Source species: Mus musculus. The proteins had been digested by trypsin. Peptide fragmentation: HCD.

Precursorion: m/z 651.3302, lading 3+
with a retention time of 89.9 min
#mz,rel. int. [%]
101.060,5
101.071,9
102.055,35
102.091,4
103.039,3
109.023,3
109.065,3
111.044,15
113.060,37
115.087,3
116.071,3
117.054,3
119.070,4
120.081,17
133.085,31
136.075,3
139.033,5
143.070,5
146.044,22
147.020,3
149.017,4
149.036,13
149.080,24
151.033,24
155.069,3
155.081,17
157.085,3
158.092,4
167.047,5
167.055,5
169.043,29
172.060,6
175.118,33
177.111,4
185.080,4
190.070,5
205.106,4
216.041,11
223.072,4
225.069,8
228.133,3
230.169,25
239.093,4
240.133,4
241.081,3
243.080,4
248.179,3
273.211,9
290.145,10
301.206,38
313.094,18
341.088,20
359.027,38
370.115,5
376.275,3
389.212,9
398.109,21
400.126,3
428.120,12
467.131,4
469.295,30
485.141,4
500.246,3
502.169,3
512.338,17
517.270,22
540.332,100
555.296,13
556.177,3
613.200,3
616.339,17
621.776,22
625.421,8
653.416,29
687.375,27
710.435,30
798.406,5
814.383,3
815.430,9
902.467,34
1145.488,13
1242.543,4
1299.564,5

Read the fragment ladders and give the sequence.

The uncharged mass of the precursor at m/z 651.3302 (3+) is 1950.969 Da.

y series (read from the C-terminus; start 19.018, water plus a proton):
y1 175.118: +156.100 = R
y2 290.145: +115.027 = D
y3 389.212: +99.067 = V
y4 517.270: +128.058 = Q
y5 616.339: +99.069 = V
y6 687.375: +71.036 = A
y7 815.430: +128.055 = Q
y8 902.467: +87.037 = S
y9 1145.488: +243.021 = Y(+79.97)
y10 1242.543: +97.055 = P
y11 1299.564: +57.021 = G
The last y ion falls 652.41 short of MH+, which corresponds to an unassigned stretch

b ladder, starting at 1.007 for a proton, read from the N-terminus:
b1 301.206: +300.199 = A with the terminal +229.16
b3 469.295: +168.089 = a gap that could be A + P
b4 540.332: +71.037 = A
b5 653.416: +113.084 = L/I
b6 710.435: +57.019 = G

That gives [TMT6plex]-A[168.089 Da]ALGPY[Phospho]SQAVQVDR; these steps do not settle the rest. Read L as L or I.

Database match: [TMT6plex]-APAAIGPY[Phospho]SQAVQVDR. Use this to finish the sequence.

168.089 = PA (calculated 168.090)
Its calculated mass is 1950.977 Da, and the precursor gives 1950.969.

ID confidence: 0.99
Fragment ions:
- 101.071: imm Q
- 136.075: imm Y
- 155.081: internal GP
- 158.092: y1-NH3
- 175.118: y1
- 216.041: imm Y(ph)
- 228.133: internal VQ
- 230.169: cleaved tag
- 240.133: internal PAA
- 273.211: a1
- 290.145: y2
- 301.206: b1
- 313.094: internal PY[Phospho]-CO
- 341.088: internal PY[Phospho]
- 389.212: y3
- 398.109: internal GPY[Phospho]
- 428.120: internal PY[Phospho]S
- 469.295: b3
- 485.141: internal GPY[Phospho]S
- 500.246: y4-NH3
- 512.338: a4
- 517.270: y4
- 540.332: b4
- 556.177: internal PY[Phospho]SQ
- 616.339: y5
- 621.776: y10^2+
- 625.421: a5
- 653.416: b5
- 687.375: y6
- 710.435: b6
- 798.406: y7-NH3
- 815.430: y7
- 902.467: y8
- 1145.488: y9
- 1242.543: y10
- 1299.564: y11